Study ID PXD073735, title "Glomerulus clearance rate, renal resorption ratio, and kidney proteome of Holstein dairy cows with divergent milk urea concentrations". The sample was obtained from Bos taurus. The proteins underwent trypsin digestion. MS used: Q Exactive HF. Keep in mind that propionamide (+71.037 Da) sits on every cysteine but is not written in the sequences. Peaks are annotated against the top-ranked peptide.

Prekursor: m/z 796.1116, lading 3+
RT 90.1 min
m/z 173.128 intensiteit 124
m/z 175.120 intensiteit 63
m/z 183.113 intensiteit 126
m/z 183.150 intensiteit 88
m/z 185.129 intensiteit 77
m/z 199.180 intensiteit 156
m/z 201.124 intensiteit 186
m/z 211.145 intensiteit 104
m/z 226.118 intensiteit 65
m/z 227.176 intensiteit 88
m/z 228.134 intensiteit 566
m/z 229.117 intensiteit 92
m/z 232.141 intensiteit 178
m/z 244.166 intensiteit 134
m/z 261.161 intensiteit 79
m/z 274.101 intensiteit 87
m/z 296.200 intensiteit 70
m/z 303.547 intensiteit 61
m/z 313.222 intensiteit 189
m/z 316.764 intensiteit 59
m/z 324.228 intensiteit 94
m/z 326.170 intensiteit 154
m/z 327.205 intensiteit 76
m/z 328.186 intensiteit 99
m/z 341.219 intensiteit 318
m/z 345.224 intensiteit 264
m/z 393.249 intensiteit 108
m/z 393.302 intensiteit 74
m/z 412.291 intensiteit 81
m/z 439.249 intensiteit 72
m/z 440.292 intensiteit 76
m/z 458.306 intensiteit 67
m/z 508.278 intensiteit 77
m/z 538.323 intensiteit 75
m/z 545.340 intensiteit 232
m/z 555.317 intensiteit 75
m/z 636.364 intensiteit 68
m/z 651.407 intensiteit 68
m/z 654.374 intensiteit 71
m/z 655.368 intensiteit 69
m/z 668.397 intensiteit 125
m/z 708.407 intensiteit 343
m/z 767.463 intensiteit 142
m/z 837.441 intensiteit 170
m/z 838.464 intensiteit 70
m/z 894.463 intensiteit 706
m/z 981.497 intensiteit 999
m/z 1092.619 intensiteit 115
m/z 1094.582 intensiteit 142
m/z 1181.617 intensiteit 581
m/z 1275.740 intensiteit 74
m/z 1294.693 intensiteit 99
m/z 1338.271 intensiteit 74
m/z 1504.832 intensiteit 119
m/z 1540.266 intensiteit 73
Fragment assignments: y(9) 981.497, y(8) 894.463, y(11) 1181.617, b(3) 228.134, y(6) 708.407, b(4) 341.219, y(3) 345.224, y(5) 545.340, a(4) 313.222, int. IS 201.124, y(2) 232.141, y(7) 837.441, int. LI-CO 199.180, int. DPL 326.170, y(10) 1094.582, b(8) 767.463, int. IS-H2O 183.113, b(7) 668.397, int. IS-CO 173.128, y(14) 1504.832, b(11) 1092.619, int. PL 211.145, y(12) 1294.693, int. IVD 328.186, int. PLI 324.228, int. DI 229.117, int. LI 227.176, int. PL-CO 183.150, int. SGE 274.101, a(5) 412.291, int. AI 185.129, b(5) 440.292, b(6) 555.317, y(4) 458.306, y(1) 175.120
Likeliest peptide: GVAIVDIVDPLISLSGEYSIIGR
Assignment confidence: 99%
Modified residues: none; Chemical formula: C108H180N26O34; Precursor error: -1.1 ppm; Intensity explained: 82%; Cleavages seen: 19 of 22; Precursor neutral mass: 2385.313 Da; Order taken from the database: G1-A3, P10-L11